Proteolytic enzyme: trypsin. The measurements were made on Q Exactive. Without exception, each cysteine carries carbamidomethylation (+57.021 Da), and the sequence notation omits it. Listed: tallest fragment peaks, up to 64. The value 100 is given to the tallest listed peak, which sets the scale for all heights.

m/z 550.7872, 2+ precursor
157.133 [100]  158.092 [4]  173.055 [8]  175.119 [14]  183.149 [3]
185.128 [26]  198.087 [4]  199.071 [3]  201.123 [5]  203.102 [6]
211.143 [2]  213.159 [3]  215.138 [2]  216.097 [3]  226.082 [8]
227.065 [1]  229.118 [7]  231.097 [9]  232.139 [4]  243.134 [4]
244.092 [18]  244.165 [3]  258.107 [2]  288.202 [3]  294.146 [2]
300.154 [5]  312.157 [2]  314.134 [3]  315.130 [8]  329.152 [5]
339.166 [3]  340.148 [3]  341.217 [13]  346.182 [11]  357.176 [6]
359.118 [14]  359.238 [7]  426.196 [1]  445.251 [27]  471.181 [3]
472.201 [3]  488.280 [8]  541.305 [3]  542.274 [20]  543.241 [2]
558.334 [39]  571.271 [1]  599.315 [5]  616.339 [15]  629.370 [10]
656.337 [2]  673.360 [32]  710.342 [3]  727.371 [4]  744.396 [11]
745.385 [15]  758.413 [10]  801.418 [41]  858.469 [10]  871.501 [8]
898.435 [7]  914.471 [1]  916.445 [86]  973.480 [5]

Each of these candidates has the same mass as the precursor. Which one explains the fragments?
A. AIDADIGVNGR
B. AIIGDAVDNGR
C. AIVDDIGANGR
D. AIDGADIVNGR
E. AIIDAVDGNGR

Answer: D

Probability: 99%
Matched peaks: 157.133 [a2], 158.092 [y1-NH3], 173.055 [internal DG], 175.119 [y1], 185.128 [b2], 201.123 [internal ID-CO], 213.159 [internal IV], 229.118 [internal ID], 232.139 [y2], 300.154 [b3], 329.152 [y3-NH3], 339.166 [b4-H2O], 346.182 [y3], 357.176 [b4], 359.118 [internal DGAD], 445.251 [y4], 541.305 [y5-NH3], 542.274 [precursor-NH3++], 543.241 [b6], 558.334 [y5], 673.360 [y6], 727.371 [y7-NH3], 744.396 [y7], 801.418 [y8], 898.435 [y9-H2O], 916.445 [y9]
Likely interfering peptide: QDLEQEALR (2+), giving 244.092 [b2], 288.202 [y2], 359.238 [y3], 488.280 [y4], 616.339 [y5], 745.385 [y6], 858.469 [y7]